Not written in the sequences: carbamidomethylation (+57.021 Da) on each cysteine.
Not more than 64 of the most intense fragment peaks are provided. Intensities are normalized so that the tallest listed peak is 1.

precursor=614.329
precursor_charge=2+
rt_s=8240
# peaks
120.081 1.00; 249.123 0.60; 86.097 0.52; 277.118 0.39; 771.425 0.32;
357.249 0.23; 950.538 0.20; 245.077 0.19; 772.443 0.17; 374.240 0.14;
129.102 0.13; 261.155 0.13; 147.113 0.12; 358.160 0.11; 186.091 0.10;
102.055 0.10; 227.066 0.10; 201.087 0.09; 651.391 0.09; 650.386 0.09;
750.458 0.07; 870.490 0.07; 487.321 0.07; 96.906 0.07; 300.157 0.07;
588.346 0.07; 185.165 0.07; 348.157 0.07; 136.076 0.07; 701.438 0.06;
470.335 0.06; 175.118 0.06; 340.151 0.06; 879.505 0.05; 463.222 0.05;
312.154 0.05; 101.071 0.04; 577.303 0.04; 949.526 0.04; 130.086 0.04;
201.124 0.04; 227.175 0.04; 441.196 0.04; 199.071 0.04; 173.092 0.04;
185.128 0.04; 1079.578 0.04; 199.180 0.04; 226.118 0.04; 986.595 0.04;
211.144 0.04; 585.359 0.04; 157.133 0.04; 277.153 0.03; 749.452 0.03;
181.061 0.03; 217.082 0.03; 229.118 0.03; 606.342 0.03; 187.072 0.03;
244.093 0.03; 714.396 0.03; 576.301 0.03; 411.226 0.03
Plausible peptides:
* EDLVGEDLPLK, 0.99
Theoretical neutral mass: 1226.6394 Da | Share of listed intensity explained: 31% | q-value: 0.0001 | Neutral mass: 1226.643 Da
Matched peaks: y1 at 147.113, y3 at 357.249, y4 at 470.335, y5 at 585.359, y6 at 714.396, y7 at 771.425, y8 at 870.490, b2 at 245.077, b3 at 358.160, y1-H2O at 129.102, y1-NH3 at 130.086, b2-H2O at 227.066, b3-H2O at 340.151, a1 at 102.055, a2 at 217.082, L/I immonium at 86.097
Likely co-fragmented peptide: FEAEVYILNK (2+), giving y2 at 261.155, b2 at 277.118, b3 at 348.157, y3 at 374.240, y4 at 487.321, y5 at 650.386, y6 at 749.452

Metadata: Experimental condition: organism: cyanobacterial consortium (Candidatus Phormidium alkaliphilum with heterotrophic bacteria); material: cell pellet; treatment: 13C-bicarbonate (2% 13C); setting: stirred photobioreactor, 16:8 h light:dark. For digestion, trypsin was used. Spectra were acquired by HCD fragmentation; the instrument was Q Exactive.